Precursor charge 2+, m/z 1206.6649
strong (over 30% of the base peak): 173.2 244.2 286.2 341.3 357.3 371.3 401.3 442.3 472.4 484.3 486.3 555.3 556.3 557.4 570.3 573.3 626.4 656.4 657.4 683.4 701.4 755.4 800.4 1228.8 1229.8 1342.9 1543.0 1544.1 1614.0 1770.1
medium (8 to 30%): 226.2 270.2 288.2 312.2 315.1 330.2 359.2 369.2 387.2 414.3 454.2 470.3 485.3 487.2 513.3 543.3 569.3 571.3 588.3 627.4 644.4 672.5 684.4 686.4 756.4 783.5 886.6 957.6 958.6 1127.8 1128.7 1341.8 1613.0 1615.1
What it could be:
- TALTDAAGVASLLTTAEAVVAELPK (99%)
Mods: none | Formula: C106H182N26O37 | Cleavages seen: 17 of 24 | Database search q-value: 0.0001 | Source protein: Heat shock protein 60A (409384, A0A7M7R753) | Protein positions: 520-544 | Protein's organism: Apis mellifera
Peaks accounted for: b2 = 173.2; y2-H2O = 226.2; y2 = 244.2; b3 = 286.2; y3 = 357.3; a4 = 359.2; b4-H2O = 369.2; b4 = 387.2; b5-H2O = 484.3; y4 = 486.3; b6-H2O = 555.3; y5 = 557.4; b6 = 573.3; b7-H2O = 626.4; b7 = 644.4; y6 = 656.4; b8-H2O = 683.4; b8 = 701.4; y7 = 755.4; b9-NH3 = 783.5; b9 = 800.4; b11 = 958.6; y11 = 1127.8; y12 = 1228.8; y13 = 1341.8; y16 = 1613.0

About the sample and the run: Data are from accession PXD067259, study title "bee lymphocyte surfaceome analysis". The sample comes from Apis mellifera. Recorded for this sample: material: hemocytes; extract: cell-surface tryptic shaving peptides. Proteins were proteolysed with trypsin. Acquisition details: instrument Orbitrap Exploris 240, fragmentation HCD. Expect fragment mass errors of up to 0.5 m/z.